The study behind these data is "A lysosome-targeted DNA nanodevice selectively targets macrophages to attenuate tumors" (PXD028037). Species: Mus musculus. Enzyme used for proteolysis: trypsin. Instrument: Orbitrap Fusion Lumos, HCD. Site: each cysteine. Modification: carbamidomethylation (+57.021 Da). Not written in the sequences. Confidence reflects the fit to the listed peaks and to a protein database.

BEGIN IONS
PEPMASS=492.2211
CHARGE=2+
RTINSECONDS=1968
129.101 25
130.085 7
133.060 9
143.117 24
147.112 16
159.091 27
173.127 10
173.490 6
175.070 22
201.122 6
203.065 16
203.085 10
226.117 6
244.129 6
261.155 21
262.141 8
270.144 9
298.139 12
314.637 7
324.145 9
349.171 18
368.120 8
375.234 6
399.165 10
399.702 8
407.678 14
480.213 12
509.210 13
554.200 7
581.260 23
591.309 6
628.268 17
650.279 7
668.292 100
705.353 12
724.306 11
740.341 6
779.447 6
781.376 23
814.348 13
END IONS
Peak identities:
147.11: y1
262.14: y2
349.17: y3
480.21: y4
581.26: y5
668.29: y6
781.38: y7
203.07: b2
129.10: y1-H2O
130.09: y1-NH3
244.13: y2-H2O
650.28: y6-H2O
298.14: b3-H2O
175.07: a2
173.13: int(SI-CO)
201.12: int(SI)
Rank 1: DSISTMSDK
ID confidence: 99%
Alternative assignments: none in contention
Chemical formula: C38H66N10O18S | Theoretical neutral mass: 982.4277 Da | Bond coverage: 7 of 8 | Taxon: Mus musculus | Residues the ladder does not order: D1-S2